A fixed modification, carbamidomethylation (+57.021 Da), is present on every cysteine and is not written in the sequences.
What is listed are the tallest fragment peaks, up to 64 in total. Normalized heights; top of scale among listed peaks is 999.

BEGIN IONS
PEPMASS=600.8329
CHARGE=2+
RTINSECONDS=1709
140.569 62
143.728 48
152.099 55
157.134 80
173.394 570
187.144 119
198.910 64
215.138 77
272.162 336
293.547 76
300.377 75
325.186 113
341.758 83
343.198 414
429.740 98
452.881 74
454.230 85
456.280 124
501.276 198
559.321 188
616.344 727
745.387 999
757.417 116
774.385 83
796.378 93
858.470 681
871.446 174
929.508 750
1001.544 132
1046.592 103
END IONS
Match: SAIAIEGPSSLR
Conf.: fairly high, 90%
Competing matches: none found
PTMs: none
Intensity explained: 65%
Bond coverage: 5 of 11
Protein's organism: Ferrimicrobium acidiphilum
Observed mass: 1199.651 Da
Residues the ladder does not order: S1-I3, P8-R12
Fragment annotation:
b3 272.162
b4-H2O 325.186
b4 343.198
y8++ 429.740
b5 456.280
y5 559.321
y6 616.344
y7 745.387
y8 858.470
y9 929.508

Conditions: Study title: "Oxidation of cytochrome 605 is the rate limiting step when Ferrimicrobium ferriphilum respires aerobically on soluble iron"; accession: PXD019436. Sample: Ferrimicrobium acidiphilum DSM 19497. The sample: run type: fraction series; strain: DSM 19497; material: cells; fraction: basic reverse phase fraction 07. The proteins had been digested by trypsin. Fragment spectra were generated by HCD and measured on Orbitrap Fusion.